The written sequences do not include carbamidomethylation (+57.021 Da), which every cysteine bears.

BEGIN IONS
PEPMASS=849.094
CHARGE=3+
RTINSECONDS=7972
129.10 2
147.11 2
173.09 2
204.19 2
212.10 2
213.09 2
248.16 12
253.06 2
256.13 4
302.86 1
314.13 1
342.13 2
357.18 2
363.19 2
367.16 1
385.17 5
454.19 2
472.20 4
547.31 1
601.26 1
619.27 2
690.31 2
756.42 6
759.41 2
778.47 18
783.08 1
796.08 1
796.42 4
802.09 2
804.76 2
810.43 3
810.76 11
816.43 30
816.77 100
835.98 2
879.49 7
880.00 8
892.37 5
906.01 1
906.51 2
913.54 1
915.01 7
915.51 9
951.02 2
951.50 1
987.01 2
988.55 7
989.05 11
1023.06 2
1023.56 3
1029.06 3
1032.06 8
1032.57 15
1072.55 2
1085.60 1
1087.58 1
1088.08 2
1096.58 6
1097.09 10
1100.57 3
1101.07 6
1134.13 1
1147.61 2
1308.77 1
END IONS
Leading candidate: T(+79.97)ATESFASDPILYRPVAVALDTK, 45% / TAT(+79.97)ESFASDPILYRPVAVALDTK, 40% / TATES(+79.97)FASDPILYRPVAVALDTK, 15%
The site of the modification is ambiguous.
Protein: Pyruvate kinase PKM (PKM, P14618)
Position in protein: 93-115
Precursor neutral mass: 2544.260 Da
Peak labels for the leading candidate: y1-H2O = 129.10, y1 = 147.11, y3-H2O^2 = 173.09, y2 = 248.16, b2 = 253.06, b3-H3PO4 = 256.13, y3 = 363.19, b4-H3PO4 = 385.17, b5-H3PO4 = 472.20, y5 = 547.31, b6-H3PO4 = 619.27, b7-H3PO4 = 690.31, y14^2 = 778.47, precursor-H3PO4^3 = 816.43, y15^2 = 835.98, y16^2 = 879.49, y16^2 iso1 = 880.00, b9-H3PO4 = 892.37, y17-H2O^2 = 906.01, y17-H2O^2 iso1 = 906.51, y9 = 913.54, y17^2 = 915.01, y17^2 iso1 = 915.51, y18^2 = 988.55, y18^2 iso1 = 989.05, y19-H2O^2 = 1023.06, y19-NH3^2 = 1023.56, y19^2 = 1032.06, y19^2 iso1 = 1032.57, y20-H2O^2 = 1087.58, y20-H2O^2 iso1 = 1088.08, y20^2 = 1096.58, y20^2 iso1 = 1097.09, b21-H3PO4^2 = 1100.57, b21-H3PO4^2 iso1 = 1101.07

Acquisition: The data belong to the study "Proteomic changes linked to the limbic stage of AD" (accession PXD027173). In terms of species, the sample is from Homo sapiens. The sample was digested using trypsin. Instrument: Q Exactive HF, HCD.